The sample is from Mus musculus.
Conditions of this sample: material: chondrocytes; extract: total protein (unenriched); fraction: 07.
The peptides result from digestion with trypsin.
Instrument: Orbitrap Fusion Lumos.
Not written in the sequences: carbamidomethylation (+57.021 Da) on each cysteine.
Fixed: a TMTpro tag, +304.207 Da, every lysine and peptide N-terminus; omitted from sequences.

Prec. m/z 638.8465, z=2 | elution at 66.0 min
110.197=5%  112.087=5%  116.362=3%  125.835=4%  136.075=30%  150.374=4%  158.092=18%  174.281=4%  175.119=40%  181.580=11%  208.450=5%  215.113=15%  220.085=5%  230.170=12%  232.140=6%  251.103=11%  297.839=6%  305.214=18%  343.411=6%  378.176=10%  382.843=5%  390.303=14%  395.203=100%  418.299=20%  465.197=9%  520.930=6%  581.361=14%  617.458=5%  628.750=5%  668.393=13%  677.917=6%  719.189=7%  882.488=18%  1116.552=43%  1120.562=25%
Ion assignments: {"112.087": "R-NH3 immonium", "136.075": "Y immonium", "158.092": "y1-NH3", "175.119": "y1", "215.113": "y2-NH3", "232.140": "y2", "251.103": "YS internal", "305.214": "intact tag", "378.176": "y3-NH3", "390.303": "a1", "395.203": "y3", "418.299": "b1", "465.197": "YSVD internal", "581.361": "b2", "668.393": "b3", "882.488": "b5"}
Call: LYSVDYGR - 99%
Modified residues: only the fixed ones
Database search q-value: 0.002
Protein match: Nuclear valosin-containing protein-like (Nvl, Q9DBY8)
Precursor neutral mass: 1275.678 Da
Residues whose order the peaks leave open: V4-D5